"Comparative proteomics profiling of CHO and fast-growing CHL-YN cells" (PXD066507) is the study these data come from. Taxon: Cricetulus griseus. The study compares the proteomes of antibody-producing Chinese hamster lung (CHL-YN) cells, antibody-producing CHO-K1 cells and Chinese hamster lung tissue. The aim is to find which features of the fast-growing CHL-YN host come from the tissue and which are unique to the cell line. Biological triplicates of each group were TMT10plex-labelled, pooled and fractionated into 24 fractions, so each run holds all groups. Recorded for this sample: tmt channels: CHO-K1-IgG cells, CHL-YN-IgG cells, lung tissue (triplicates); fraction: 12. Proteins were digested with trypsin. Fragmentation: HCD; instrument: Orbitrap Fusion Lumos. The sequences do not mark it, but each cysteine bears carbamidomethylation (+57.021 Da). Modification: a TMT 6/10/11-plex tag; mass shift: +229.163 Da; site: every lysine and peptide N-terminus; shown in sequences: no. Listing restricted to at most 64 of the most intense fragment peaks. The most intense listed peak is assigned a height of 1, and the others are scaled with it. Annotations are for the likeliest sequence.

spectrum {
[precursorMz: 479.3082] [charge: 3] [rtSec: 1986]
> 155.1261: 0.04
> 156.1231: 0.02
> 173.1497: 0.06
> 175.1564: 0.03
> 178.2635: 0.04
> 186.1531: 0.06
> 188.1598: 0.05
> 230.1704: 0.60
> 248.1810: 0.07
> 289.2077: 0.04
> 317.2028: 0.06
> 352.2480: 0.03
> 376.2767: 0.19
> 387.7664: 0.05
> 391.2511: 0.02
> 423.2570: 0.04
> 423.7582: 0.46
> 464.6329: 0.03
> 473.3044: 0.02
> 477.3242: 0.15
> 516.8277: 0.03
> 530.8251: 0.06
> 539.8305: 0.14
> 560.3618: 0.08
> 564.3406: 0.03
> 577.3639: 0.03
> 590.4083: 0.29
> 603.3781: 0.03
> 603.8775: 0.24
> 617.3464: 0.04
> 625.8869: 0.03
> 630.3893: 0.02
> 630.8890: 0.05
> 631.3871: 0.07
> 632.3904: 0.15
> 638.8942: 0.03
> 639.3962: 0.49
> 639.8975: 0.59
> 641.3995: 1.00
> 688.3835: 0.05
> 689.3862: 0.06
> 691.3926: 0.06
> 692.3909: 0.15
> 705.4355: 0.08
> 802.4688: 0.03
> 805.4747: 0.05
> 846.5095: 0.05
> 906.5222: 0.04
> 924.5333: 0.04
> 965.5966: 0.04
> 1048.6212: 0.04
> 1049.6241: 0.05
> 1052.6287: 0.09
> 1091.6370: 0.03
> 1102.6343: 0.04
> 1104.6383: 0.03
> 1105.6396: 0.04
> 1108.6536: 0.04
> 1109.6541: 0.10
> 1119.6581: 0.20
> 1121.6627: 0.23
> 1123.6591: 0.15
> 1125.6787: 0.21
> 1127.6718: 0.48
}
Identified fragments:
ion	m/z
y1 +K	376.2767
y2 +T	477.3242
y3 +L	590.4083
y4 +D	705.4355
y6++ +GK	560.3618
b1 +S	317.2028
b4 +GKD	846.5095
b4++	423.7582
b6++ +LT	530.8251
a1	289.2077
p-H2O+++	473.3044
cleaved tag	230.1704
Suggested sequence: SGKDLTK - very strong, 99%
Mods: only the fixed ones | Elemental formula: C55[13C]12H117N12[15N]3O18 | Error: +0.9 ppm | Share of listed intensity explained: 26% | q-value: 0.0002 | Order not shown by the fragments: G2-K3